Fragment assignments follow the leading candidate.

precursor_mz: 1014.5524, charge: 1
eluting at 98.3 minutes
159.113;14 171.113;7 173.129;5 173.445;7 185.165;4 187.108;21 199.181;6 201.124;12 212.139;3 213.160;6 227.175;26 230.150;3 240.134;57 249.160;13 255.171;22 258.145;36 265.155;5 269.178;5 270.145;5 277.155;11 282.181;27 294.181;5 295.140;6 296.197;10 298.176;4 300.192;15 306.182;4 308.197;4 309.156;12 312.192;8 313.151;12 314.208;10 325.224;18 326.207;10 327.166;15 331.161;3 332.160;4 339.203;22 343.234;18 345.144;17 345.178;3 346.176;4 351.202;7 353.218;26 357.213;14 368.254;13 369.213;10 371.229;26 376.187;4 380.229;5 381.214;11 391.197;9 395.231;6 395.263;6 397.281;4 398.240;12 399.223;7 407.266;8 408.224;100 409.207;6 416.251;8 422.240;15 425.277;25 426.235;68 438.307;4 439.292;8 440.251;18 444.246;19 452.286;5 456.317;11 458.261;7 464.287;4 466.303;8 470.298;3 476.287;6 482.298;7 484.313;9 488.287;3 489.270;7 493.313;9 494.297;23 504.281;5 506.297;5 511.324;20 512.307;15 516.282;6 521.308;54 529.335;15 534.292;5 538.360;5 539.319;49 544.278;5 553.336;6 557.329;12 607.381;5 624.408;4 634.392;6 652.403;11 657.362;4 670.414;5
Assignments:
| m/z | ion |
|---|---|
| 426.24 | b5-H2O |
| 240.13 | LGS-H2O internal |
| 539.32 | b6-H2O |
| 258.15 | LGS internal |
| 371.23 | LGSL internal |
| 339.20 | b4-H2O |
| 187.11 | b2 |
| 444.25 | b5 |
| 345.14 | y2 |
| 300.19 | b3 |
| 529.34 | a6 |
| 357.21 | b4 |
| 159.11 | a2 |
| 557.33 | b6 |
| 652.40 | b7-H2O |
| 296.20 | SLL-H2O internal |
| 314.21 | SLL internal |
| 416.25 | a5 |
| 670.41 | b7 |
Plausible peptides:
- SVLGSLLYY, 99%
Molecular formula: C49H75N9O14
Precursor mass error: +1.7 ppm
Backbone bonds with an ion: 6 of 8
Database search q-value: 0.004
From protein: Small integral membrane protein 26 (SMIM26, A0A096LP01)
Position in protein: 23-31
Species: Homo sapiens
Precursor neutral mass: 1013.545 Da
Order taken from the database: S1-V2

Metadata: Organism(s): Homo sapiens. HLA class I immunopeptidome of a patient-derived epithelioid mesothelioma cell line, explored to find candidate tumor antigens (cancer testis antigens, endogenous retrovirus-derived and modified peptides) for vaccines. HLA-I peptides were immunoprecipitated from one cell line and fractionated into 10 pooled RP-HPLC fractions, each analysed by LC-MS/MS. The analysis was done without digesting the sample with a protease. What were the spectra measured on? Orbitrap Fusion.